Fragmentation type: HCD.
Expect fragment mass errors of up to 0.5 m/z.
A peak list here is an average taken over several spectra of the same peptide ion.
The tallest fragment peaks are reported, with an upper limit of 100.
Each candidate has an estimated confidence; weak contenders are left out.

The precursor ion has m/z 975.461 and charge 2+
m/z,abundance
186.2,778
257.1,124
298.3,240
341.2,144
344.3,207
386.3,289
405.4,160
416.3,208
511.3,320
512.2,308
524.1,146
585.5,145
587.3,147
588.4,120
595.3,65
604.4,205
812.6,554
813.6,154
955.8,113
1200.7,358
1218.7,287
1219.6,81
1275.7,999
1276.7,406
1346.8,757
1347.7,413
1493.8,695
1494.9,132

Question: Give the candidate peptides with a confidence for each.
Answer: ANAEAFAGGWYHSGDLGVK, 99%

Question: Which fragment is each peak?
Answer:
416.3 y(4)
588.4 y(6)
812.6 y(8)
1218.7 y(11)
1275.7 y(12)
1346.8 y(13)
1493.8 y(14)
186.2 b(2)
257.1 b(3)
386.3 b(4)
604.4 b(6)
587.3 b(6)-NH3
813.6 y(8) M+1
1219.6 y(11) M+1
1276.7 y(12) M+1
1347.7 y(13) M+1
1494.9 y(14) M+1

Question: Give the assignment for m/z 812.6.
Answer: You are looking at y(8) at m/z 812.6, which corresponds to the last 8 residues (HSGDLGVK), charge 1+.

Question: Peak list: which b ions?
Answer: b2, b3, b4 and b6.